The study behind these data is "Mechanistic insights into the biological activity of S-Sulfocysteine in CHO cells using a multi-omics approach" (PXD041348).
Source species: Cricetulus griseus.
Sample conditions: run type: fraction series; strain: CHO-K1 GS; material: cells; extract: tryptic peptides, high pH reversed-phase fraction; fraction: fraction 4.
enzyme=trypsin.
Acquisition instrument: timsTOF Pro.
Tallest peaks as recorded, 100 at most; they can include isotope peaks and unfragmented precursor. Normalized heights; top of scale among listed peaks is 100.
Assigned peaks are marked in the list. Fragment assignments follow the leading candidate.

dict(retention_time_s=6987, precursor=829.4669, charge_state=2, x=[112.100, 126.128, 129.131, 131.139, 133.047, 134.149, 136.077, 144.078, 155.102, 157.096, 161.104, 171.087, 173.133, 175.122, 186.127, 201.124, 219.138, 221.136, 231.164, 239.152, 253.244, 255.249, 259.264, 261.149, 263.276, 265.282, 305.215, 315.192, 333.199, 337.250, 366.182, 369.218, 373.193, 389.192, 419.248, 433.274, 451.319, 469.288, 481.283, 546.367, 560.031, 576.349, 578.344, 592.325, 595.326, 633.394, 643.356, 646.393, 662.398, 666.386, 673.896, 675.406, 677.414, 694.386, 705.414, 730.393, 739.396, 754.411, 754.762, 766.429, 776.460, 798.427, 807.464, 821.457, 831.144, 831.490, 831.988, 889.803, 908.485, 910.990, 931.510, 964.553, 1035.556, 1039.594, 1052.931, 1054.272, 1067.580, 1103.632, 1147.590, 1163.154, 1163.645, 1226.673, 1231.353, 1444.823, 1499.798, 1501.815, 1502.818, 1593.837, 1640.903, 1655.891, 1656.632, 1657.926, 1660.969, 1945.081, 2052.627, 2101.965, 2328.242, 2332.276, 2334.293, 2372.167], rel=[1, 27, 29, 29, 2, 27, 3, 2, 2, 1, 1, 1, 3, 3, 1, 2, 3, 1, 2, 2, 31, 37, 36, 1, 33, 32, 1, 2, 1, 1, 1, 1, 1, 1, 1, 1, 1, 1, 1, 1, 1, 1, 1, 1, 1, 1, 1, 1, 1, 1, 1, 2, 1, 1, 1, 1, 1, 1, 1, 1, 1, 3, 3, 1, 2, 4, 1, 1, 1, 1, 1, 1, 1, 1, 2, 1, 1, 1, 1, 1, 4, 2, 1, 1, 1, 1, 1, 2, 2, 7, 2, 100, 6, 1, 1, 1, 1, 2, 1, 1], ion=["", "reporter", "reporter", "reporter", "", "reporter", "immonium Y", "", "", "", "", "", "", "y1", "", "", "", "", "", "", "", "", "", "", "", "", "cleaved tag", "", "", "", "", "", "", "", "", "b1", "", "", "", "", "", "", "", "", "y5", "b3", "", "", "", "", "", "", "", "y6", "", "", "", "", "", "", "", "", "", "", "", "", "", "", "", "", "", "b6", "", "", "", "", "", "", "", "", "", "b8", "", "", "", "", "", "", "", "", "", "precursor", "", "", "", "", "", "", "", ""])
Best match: (tmtpro)-QTVMTVVYGVTR (highly likely)
Modifications: a TMTpro tag on the N-terminus; Elemental formula: C67[13C]7H125N17[15N]2O21S; Theoretical neutral mass: 1656.9194 Da; Precursor mass error: -0.1 ppm; Share of listed intensity explained: 45%; Bond coverage: 6 of 11; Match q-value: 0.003; Measured neutral mass: 1656.919 Da; Order taken from the database: T2-V3, M4-V6, G9-T11